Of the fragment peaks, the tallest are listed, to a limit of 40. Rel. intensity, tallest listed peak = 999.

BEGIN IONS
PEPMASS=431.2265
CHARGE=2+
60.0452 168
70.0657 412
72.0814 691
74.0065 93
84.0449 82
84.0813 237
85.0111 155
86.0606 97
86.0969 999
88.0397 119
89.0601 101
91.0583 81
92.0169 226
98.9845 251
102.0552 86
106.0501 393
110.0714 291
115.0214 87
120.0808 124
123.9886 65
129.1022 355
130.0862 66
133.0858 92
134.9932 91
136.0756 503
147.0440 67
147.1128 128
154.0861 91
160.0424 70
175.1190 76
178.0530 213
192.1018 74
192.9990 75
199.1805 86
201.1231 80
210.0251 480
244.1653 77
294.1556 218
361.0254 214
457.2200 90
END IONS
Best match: not identified

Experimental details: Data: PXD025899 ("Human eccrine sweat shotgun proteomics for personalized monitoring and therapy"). The sample is from Homo sapiens. Protein cleavage by trypsin. Spectra were acquired on Q Exactive Plus. The software merged each recognised isotope cluster into one peak at charge 1.